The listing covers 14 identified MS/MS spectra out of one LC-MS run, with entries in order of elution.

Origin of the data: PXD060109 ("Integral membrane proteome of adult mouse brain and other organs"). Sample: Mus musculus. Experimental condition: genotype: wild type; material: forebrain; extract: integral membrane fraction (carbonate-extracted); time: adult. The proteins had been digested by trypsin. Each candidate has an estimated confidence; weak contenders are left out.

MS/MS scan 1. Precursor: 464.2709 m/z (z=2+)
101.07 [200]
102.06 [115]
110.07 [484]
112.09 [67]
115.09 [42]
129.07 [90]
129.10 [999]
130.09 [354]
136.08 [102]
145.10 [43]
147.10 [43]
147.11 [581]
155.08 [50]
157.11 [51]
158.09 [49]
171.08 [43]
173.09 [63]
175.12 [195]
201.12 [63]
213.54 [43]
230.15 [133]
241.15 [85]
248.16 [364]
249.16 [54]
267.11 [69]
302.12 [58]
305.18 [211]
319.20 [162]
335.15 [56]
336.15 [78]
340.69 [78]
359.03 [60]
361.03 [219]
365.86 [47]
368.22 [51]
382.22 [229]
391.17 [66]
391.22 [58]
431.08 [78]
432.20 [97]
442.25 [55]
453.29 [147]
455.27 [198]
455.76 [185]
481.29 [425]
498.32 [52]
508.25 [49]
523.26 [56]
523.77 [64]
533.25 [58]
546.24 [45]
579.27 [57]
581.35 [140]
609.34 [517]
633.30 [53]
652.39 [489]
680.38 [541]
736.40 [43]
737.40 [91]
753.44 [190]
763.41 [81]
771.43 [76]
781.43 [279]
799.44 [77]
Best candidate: RGPAVQATK (confidence 0.99)
Modified residues: none; Monoisotopic mass: 926.5298 Da; Matched intensity: 69%; Source protein: Unconventional myosin-VI (Myo6, Q64331); Location: 1036-1044
Peak labels:
147.11	y1
248.16	y2
319.20	y3
771.43	y8
382.22	b4
481.29	b5
241.15	b5++
609.34	b6
305.18	b6++
680.38	b7
340.69	b7++
781.43	b8
391.22	b8++
129.10	y1-H2O
130.09	y1-NH3
230.15	y2-H2O
453.29	a5
581.35	a6
652.39	a7
753.44	a8
455.27	prec-H2O++
455.76	prec-NH3++
145.10	internal AT-CO
155.08	internal GP
173.09	internal AT
101.07	imm. Q
112.09	imm. R-NH3

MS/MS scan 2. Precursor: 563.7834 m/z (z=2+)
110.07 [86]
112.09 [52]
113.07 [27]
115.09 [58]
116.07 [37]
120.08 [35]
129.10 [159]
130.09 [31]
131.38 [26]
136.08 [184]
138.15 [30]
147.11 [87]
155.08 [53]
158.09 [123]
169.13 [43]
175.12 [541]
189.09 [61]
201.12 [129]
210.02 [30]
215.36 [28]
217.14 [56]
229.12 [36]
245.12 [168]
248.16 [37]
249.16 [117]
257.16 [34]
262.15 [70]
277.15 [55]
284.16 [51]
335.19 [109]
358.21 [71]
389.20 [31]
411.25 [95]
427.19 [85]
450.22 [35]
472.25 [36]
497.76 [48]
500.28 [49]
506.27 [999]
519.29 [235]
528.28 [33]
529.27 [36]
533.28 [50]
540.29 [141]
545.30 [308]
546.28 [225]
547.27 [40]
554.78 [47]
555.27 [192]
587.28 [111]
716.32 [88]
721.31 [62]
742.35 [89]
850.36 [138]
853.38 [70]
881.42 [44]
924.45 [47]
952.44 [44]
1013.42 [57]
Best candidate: DLRSDEHVR (confidence 0.99)
Modified residues: none; Monoisotopic mass: 1125.5527 Da; Matched intensity: 52%; Source protein: Rho-related GTP-binding protein RhoB (Rhob, P62746); Location: 120-128
Peak labels:
175.12	y1
411.25	y3
540.29	y4
742.35	y6
506.27	y8++
229.12	b2
472.25	b4
587.28	b5
716.32	b6
853.38	b7
427.19	b7++
952.44	b8
158.09	y1-NH3
257.16	y2-NH3
881.42	y7-NH3
497.76	y8-NH3++
201.12	a2
924.45	a8
554.78	prec-H2O++
555.27	prec-NH3++
110.07	imm. H
112.09	imm. R-NH3

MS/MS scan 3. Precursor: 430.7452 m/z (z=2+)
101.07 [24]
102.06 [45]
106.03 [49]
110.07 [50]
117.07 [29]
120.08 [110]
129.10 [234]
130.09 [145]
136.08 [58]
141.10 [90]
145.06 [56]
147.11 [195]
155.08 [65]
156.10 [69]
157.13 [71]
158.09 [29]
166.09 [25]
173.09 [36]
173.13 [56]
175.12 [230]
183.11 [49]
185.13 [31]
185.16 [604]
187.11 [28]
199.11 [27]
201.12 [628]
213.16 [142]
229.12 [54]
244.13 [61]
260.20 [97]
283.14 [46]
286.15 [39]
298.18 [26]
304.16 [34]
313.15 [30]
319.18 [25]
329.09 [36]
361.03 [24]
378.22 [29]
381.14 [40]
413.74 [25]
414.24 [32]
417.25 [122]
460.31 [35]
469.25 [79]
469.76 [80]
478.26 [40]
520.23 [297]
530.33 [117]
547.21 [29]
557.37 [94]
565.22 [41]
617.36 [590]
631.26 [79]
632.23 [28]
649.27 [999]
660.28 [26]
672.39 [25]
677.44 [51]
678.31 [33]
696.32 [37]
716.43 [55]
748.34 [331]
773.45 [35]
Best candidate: SGVSILER (confidence 0.99)
Modified residues: none; Monoisotopic mass: 859.4763 Da; Matched intensity: 21%; Source protein: DnaJ homolog subfamily C member 16 (Dnajc16, Q80TN4); Location: 443-450
Peak labels:
175.12	y1
304.16	y2
417.25	y3
530.33	y4
617.36	y5
716.43	y6
773.45	y7
145.06	b2
244.13	b3
158.09	y1-NH3
286.15	y2-H2O
378.22	y7-H2O++
313.15	b4-H2O
117.07	a2
102.06	imm. E

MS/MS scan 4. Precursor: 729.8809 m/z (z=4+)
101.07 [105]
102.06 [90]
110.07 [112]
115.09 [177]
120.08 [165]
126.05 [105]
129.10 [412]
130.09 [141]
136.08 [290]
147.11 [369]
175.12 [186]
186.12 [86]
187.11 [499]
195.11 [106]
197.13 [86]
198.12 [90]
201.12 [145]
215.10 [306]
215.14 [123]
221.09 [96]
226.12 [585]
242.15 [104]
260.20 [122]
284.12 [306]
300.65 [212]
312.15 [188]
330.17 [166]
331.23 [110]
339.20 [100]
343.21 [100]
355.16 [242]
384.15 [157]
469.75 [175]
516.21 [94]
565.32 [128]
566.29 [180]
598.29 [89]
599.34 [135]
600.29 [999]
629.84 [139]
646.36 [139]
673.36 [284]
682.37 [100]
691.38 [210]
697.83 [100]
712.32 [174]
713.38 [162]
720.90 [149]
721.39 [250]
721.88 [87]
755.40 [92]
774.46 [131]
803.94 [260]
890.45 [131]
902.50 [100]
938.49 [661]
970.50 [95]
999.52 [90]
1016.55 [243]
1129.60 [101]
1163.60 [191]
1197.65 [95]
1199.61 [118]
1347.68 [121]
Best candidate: DVSAPPPVSKPPAPTQPSPQPQIPC[+57.0215]PAR (confidence 0.90)
Modified residues: carbamidomethylation on C25; Monoisotopic mass: 2915.4964 Da; Matched intensity: 38%; Source protein: Pyruvate dehydrogenase protein X component, mitochondrial (Pdhx, Q8BKZ9); Location: 146-173
Peak labels:
175.12	y1
343.21	y3
600.29	y5
300.65	y5++
713.38	y6
938.49	y8
469.75	y8++
1163.60	y10
1347.68	y12
215.10	b2
721.39	b15++
284.12	b3-H2O
355.16	b4-H2O
187.11	a2
339.20	internal PQI
101.07	imm. Q
Probable second peptide in the scan: LSELNQKWEALK/2 at m/z 729.90, with y1 147.11, b2 201.12, y2 260.20, b3 330.17, y3 331.23, y7 902.50, y8 1016.55, b10 1199.61

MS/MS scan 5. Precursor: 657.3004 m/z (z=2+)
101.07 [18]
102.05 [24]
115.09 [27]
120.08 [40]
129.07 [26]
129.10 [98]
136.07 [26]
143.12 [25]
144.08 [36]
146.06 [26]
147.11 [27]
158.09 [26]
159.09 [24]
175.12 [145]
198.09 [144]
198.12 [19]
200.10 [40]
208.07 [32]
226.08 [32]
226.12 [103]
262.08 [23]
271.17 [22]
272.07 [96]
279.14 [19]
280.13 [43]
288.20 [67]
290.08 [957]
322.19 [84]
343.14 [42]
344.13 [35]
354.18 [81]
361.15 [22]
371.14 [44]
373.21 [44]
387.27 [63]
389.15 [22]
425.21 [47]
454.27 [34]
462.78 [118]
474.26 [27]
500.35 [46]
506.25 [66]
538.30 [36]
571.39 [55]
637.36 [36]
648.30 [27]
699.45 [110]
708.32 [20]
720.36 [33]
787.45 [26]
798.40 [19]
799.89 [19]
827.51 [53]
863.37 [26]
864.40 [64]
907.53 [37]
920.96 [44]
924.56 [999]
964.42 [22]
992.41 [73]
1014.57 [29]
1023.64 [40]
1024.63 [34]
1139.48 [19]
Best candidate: [+42.0106]-MEFRQEEFR (confidence 0.90)
Modified residues: acetylation on the N-terminus; Monoisotopic mass: 1312.5870 Da; Matched intensity: 12%; Source protein: Vesicular glutamate transporter 1 (Slc17a7, Q3TXX4); Location: 1-9
Peak labels:
175.12	y1
322.19	y2
506.25	y7++
863.37	b6
992.41	b7
1139.48	b8
158.09	y1-NH3
146.06	a1
964.42	a7
101.07	imm. Q
102.05	imm. E
120.08	imm. F
Probable second peptide in the scan: GAAVNLTLVTPEK/2 at m/z 656.88, with b2 129.07, y1 147.11, b3 200.10, y3 373.21, y4 474.26, y7 787.45

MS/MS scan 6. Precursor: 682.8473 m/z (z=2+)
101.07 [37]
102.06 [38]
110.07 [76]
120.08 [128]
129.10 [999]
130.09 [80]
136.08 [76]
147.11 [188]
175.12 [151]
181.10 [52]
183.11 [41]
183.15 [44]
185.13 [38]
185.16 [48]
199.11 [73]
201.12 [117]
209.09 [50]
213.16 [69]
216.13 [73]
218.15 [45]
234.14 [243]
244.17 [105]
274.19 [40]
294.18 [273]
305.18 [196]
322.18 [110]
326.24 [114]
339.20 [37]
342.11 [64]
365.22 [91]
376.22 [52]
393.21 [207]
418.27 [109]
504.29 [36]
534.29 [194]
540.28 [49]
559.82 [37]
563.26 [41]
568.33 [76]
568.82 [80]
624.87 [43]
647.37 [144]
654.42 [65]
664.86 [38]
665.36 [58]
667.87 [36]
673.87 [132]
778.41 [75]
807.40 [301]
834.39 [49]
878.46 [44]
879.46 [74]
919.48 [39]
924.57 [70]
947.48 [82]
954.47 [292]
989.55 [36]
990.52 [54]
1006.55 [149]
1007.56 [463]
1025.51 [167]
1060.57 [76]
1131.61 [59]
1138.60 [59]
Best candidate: EPLAFC[+57.0215]LGTSAAK (confidence 0.99)
Modified residues: carbamidomethylation on C6; Monoisotopic mass: 1363.6806 Da; Matched intensity: 46%; Source protein: Long-chain fatty acid transport protein 1 (Slc27a1, Q60714); Location: 165-177
Peak labels:
147.11	y1
218.15	y2
376.22	y4
534.29	y6
647.37	y7
807.40	y8
954.47	y9
1025.51	y10
1138.60	y11
129.10	y1-H2O
130.09	y1-NH3
201.12	y2-NH3
209.09	b2-H2O
322.18	b3-H2O
393.21	b4-H2O
540.28	b5-H2O
102.06	a1
199.11	a2
120.08	imm. F

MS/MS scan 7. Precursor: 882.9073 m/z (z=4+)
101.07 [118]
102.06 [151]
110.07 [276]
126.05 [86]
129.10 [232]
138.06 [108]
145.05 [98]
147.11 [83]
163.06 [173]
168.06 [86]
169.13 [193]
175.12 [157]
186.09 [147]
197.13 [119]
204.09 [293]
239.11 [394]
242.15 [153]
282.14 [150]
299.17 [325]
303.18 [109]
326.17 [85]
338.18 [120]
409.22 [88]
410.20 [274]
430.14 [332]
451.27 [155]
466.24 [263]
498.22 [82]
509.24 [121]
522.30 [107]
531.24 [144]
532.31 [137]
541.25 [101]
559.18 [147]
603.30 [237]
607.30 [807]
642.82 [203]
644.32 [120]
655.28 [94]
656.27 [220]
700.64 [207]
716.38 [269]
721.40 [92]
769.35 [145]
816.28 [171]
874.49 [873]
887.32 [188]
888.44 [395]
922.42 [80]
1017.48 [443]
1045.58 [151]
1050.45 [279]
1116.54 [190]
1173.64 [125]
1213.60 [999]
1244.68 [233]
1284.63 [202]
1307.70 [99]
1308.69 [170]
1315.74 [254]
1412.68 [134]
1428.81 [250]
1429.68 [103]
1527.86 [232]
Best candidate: QGLQMDILKSEGEPC[+57.0215]GDEGAEAPVEGDIHYQR (confidence 0.90)
Modified residues: carbamidomethylation on C15; Monoisotopic mass: 3527.5933 Da; Matched intensity: 61%; Source protein: Vesicular inhibitory amino acid transporter (Slc32a1, O35633); Location: 56-87
Peak labels:
175.12	y1
303.18	y2
466.24	y3
603.30	y4
716.38	y5
888.44	y7
1017.48	y8
509.24	y8++
1116.54	y9
1213.60	y10
607.30	y10++
1284.63	y11
642.82	y11++
1050.45	y19++
700.64	y19+++
186.09	b2
299.17	b3
1429.68	b13
282.14	b3-NH3
409.22	b4-H2O
410.20	b4-NH3
541.25	b5-NH3
656.27	b6-NH3
769.35	b7-NH3
1412.68	b13-NH3
101.07	a1
169.13	internal PV-CO
197.13	internal PV
242.15	internal LQ
326.17	internal PVE
430.14	internal PC[+57.0215]GD
498.22	internal PVEGD
559.18	internal PC[+57.0215]GDE
102.06	imm. E
110.07	imm. H

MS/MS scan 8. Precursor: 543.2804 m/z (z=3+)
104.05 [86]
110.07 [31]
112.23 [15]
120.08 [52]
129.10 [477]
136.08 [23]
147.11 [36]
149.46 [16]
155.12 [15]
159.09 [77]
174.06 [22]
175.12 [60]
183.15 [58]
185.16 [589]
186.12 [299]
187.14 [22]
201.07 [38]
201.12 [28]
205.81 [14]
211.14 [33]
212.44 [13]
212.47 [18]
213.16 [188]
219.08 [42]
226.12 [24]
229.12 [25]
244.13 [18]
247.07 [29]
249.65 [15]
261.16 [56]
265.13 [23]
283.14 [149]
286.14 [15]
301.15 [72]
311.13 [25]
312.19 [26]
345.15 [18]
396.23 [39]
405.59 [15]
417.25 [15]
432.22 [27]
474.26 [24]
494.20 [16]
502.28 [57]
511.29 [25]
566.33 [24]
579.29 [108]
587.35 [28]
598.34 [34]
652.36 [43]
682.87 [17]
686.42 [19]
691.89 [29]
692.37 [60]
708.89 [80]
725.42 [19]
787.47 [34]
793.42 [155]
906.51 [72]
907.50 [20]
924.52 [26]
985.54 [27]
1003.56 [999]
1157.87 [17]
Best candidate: MDWGTLHTVIGGVNK (confidence 0.90)
Modified residues: none; Monoisotopic mass: 1626.8188 Da; Matched intensity: 24%; Source protein: Gap junction beta-6 protein (Gjb6, P70689); Location: 1-15
Peak labels:
147.11	y1
261.16	y2
417.25	y4
474.26	y5
587.35	y6
686.42	y7
787.47	y8
924.52	y9
598.34	y12++
247.07	b2
129.10	y1-H2O
244.13	y2-NH3
906.51	y9-H2O
907.50	y9-NH3
682.87	y13-NH3++
219.08	a2
104.05	imm. M
110.07	imm. H
159.09	imm. W

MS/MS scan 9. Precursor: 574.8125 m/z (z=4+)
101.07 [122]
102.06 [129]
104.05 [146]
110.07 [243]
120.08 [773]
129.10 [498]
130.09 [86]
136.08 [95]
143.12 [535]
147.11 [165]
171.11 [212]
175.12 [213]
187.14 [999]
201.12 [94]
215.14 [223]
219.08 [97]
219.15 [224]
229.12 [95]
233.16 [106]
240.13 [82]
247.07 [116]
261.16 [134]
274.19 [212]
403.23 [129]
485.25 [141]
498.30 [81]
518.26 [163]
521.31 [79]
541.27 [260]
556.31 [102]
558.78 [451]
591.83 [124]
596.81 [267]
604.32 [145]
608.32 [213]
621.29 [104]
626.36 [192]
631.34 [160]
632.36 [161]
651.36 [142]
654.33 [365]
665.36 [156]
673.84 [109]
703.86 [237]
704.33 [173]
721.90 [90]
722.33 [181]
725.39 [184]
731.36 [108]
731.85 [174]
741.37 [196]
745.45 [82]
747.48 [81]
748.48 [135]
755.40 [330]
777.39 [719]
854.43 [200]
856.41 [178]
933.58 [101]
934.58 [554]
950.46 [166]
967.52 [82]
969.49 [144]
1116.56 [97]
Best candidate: VREIQEKLDAFIEALHQEK (confidence 0.99)
Modified residues: none; Monoisotopic mass: 2295.2223 Da; Matched intensity: 29%
Peak labels:
147.11	y1
541.27	y4
725.39	y6
854.43	y7
967.52	y8
498.30	b4
626.36	b5
755.40	b6
556.31	b9++
591.83	b10++
665.36	b11++
721.90	b12++
129.10	y1-H2O
130.09	y1-NH3
120.08	b2-NH3++
101.07	imm. Q
102.06	imm. E
110.07	imm. H

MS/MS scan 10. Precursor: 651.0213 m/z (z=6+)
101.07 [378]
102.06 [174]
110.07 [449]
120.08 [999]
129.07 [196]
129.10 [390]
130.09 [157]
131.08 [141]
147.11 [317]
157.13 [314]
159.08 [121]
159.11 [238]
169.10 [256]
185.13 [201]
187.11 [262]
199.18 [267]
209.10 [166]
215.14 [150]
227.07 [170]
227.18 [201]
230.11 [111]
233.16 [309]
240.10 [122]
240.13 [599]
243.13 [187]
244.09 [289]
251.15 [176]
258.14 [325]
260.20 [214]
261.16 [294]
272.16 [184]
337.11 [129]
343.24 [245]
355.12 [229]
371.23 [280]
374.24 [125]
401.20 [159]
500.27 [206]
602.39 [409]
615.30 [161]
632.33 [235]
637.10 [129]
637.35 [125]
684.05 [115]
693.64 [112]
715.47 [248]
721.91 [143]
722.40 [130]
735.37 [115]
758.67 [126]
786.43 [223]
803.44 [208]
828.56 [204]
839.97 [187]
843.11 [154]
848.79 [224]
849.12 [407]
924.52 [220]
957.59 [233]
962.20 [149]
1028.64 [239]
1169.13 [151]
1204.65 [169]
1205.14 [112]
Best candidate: VSALEDQQFLIIHATADEKIHFQHTAELITQLIK (confidence 0.90)
Modified residues: none; Monoisotopic mass: 3900.0785 Da; Matched intensity: 76%; Source protein: A-type potassium channel modulatory protein DPP6 (Dpp6, Q9Z218); Location: 715-748
Peak labels:
147.11	y1
260.20	y2
602.39	y5
715.47	y6
828.56	y7
957.59	y8
1028.64	y9
839.97	y14++
848.79	y22+++
187.11	b2
258.14	b3
371.23	b4
500.27	b5
615.30	b6
129.10	y1-H2O
130.09	y1-NH3
169.10	b2-H2O
240.13	b3-H2O
159.11	a2
343.24	a4
131.08	internal SA-CO
157.13	internal AL-CO
159.08	internal SA
185.13	internal AL
199.18	internal LI-CO
209.10	internal HA
215.14	internal IT
227.18	internal LI
233.16	internal FL-CO
243.13	internal LE
244.09	internal DQ
251.15	internal IH
261.16	internal FL
272.16	internal SAL
374.24	internal FLI
401.20	internal SALE
101.07	imm. Q
102.06	imm. E
110.07	imm. H
120.08	imm. F
849.12	y22+++ iso1

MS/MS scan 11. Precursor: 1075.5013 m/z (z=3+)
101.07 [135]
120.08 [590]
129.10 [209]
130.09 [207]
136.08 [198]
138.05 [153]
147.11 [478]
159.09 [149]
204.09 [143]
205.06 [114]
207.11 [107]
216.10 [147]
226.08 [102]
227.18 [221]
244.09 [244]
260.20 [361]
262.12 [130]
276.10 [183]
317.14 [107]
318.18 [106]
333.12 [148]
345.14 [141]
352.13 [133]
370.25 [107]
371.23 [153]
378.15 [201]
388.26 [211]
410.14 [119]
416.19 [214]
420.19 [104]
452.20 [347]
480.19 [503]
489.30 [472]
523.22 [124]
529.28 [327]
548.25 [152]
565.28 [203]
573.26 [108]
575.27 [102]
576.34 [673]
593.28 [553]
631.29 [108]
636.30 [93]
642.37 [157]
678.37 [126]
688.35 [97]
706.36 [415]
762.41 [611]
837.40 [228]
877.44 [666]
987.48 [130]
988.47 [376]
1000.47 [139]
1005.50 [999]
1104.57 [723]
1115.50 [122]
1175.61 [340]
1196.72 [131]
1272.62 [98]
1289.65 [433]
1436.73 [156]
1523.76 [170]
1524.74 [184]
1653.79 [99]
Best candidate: GAM[+15.9949]GFILMYDITNEESFNAVQDWSTQIK (confidence 0.99)
Modified residues: oxidation on M3; Monoisotopic mass: 3223.4842 Da; Matched intensity: 89%
Peak labels:
147.11	y1
260.20	y2
388.26	y3
489.30	y4
576.34	y5
762.41	y6
877.44	y7
1005.50	y8
1104.57	y9
1175.61	y10
1289.65	y11
1436.73	y12
1523.76	y13
276.10	b3
480.19	b5
593.28	b6
706.36	b7
837.40	b8
1000.47	b9
1115.50	b10
129.10	y1-H2O
130.09	y1-NH3
370.25	y3-H2O
371.23	y3-NH3
987.48	y8-H2O
988.47	y8-NH3
1272.62	y11-NH3
416.19	b5-CH4SO
529.28	b6-CH4SO
575.27	b6-H2O
642.37	b7-CH4SO
688.35	b7-H2O
101.07	a2
452.20	a5
565.28	a6
205.06	internal M[+15.9949]G
216.10	internal TN
226.08	internal NE-H2O
227.18	internal IL
244.09	internal NE
262.12	internal FN
317.14	internal STQ
318.18	internal GFI
345.14	internal TNE
352.13	internal M[+15.9949]GF
410.14	internal MYD
420.19	internal SFNA
523.22	internal LMYD
120.08	imm. F
136.08	imm. Y
159.09	imm. W

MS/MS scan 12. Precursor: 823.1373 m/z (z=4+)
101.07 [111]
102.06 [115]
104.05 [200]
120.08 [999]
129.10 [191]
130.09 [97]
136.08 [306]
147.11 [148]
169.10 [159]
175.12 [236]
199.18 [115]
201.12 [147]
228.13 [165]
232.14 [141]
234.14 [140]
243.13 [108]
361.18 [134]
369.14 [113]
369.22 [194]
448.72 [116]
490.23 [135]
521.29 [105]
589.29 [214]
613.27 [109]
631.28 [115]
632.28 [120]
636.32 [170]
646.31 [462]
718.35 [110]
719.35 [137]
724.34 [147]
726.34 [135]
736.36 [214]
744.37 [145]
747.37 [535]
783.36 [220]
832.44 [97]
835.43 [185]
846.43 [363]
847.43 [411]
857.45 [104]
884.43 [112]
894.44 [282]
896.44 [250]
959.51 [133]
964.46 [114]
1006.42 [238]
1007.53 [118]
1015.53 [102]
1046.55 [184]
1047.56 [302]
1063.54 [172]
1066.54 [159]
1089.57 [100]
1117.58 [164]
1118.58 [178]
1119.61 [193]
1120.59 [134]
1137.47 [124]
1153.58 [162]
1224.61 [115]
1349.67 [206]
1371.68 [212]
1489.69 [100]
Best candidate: TTTSEELEDMLESGNPAIFASGIIM[+15.9949]DSSISK (confidence 0.90)
Modified residues: oxidation on M25; Monoisotopic mass: 3288.5265 Da; Matched intensity: 32%; Source protein: Syntaxin-1A (Stx1a, O35526); Location: 159-189
Peak labels:
147.11	y1
234.14	y2
521.29	y5
636.32	y6
783.36	y7
896.44	y8
448.72	y8++
1066.54	y10
1153.58	y11
1224.61	y12
1371.68	y13
1006.42	b9
1137.47	b10
129.10	y1-H2O
130.09	y1-NH3
832.44	y8-CH4SO
102.06	imm. E
104.05	imm. M
120.08	imm. F
Probable second peptide in the scan: QAADMILLDDNFASIVTGVEEGR/3 at m/z 822.07, with y1 175.12, y2 232.14, y3 361.18, y4 490.23, y5 589.29, y6 646.31, y7 747.37, y8 846.43, y10 1046.55, y11 1117.58

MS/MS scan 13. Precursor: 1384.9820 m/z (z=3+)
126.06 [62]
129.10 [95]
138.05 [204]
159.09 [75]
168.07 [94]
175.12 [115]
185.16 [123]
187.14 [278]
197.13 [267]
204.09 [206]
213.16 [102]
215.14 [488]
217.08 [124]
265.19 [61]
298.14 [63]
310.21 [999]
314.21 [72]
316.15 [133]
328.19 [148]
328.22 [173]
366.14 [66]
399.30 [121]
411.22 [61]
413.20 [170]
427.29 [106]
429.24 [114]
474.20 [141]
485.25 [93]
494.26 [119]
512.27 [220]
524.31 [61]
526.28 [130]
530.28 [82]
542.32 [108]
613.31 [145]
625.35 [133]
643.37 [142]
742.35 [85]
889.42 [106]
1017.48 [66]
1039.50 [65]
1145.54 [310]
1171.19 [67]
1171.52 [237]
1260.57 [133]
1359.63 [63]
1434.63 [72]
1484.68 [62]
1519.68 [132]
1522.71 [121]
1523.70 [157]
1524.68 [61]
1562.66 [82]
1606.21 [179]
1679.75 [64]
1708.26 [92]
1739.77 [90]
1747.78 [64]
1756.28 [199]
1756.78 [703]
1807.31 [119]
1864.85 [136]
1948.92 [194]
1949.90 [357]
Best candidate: LTIVDTPGFGDAVNNSEC[+57.0215]WKPITDYVDQQFEQYFR (confidence 0.90)
Modified residues: carbamidomethylation on C18; Monoisotopic mass: 4151.9211 Da; Matched intensity: 58%
Peak labels:
175.12	y1
485.25	y3
613.31	y4
742.35	y5
889.42	y6
1017.48	y7
1145.54	y8
1260.57	y9
1359.63	y10
1522.71	y11
1948.92	y15
215.14	b2
328.22	b3
427.29	b4
542.32	b5
643.37	b6
197.13	b2-H2O
310.21	b3-H2O
524.31	b5-H2O
625.35	b6-H2O
187.14	a2
399.30	a4
185.16	internal IV-CO
213.16	internal IV
217.08	internal DT
298.14	internal VDT-H2O
314.21	internal TIV
316.15	internal VDT
328.19	internal IVD
413.20	internal VDTP
429.24	internal TIVD
474.20	internal PGFGD
159.09	imm. W
1523.70	y11 iso1

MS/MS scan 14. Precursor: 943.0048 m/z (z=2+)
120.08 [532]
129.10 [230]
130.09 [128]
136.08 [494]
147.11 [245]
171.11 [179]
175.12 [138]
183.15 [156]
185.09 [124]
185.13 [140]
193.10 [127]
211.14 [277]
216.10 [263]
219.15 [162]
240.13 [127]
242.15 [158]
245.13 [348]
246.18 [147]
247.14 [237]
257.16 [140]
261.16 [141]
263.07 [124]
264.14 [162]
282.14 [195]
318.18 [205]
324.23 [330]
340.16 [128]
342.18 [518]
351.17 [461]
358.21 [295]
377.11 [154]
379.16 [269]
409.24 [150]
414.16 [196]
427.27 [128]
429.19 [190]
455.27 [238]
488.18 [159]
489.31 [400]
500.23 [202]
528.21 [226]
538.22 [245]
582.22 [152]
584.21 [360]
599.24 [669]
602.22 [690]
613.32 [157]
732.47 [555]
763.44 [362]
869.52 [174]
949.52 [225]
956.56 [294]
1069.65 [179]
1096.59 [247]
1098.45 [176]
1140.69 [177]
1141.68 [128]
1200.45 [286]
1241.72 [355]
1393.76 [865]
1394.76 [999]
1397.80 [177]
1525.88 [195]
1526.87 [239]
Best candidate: SAGYLPSLFWGFITLGR (confidence 0.90)
Modified residues: none; Monoisotopic mass: 1883.9934 Da; Matched intensity: 28%; Source protein: Major facilitator superfamily domain-containing protein 4A (Mfsd4a, Q6PDC8); Location: 343-359
Peak labels:
175.12	y1
763.44	y7
949.52	y8
1096.59	y9
1393.76	y12
216.10	b3
379.16	b4
351.17	a4
120.08	imm. F
136.08	imm. Y
1394.76	y12 iso1
Probable second peptide in the scan: M[+15.9949]DGGPGAPGSGDNAPTTEALFVALGAGVTALSHPLLYVK/4 at m/z 942.73, with y1 147.11, y2 246.18, b2 263.07, b4 377.11, y3 409.24, b7 602.22, y6 732.47, y8 956.56, b14 1200.45, y11 1241.72, y15 1525.88